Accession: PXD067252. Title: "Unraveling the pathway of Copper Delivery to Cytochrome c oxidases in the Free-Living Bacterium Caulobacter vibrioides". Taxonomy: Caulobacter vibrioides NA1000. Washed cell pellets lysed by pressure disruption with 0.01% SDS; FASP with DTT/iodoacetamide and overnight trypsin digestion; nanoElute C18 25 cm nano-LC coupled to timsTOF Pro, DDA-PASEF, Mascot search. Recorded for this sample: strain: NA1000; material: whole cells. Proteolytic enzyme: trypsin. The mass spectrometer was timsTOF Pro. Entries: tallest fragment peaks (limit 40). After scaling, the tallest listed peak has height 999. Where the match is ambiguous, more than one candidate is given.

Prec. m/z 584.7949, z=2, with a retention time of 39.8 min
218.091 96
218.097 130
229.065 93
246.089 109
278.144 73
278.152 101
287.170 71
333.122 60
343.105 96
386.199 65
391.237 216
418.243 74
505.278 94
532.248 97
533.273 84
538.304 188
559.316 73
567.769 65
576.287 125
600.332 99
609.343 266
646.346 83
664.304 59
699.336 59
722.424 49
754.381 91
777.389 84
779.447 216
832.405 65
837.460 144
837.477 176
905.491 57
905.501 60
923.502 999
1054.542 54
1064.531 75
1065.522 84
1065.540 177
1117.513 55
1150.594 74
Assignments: y2 = 278.152, y3 = 391.237, y4 = 538.304, y5 = 609.343, y6 = 722.424, y7 = 779.447, y9 = 923.502, y10 = 1054.542, b2 = 246.089, b3 = 333.122, y9-H2O = 905.491, b2-NH3 = 229.065, a2 = 218.097, p-NH3^2 = 576.287
Rank 1: NMSGGIAFLMK
Confidence in the match: 99%
Other possibilities: -
PTMs: none | Calculated monoisotopic mass: 1167.5780 Da | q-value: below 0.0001 | Protein match: Dihydrolipoyl dehydrogenase (CCNA_01805, A0A0H3C955) | Organism: Caulobacter vibrioides | Observed mass: 1167.575 Da | Order not shown by the fragments: M10-K11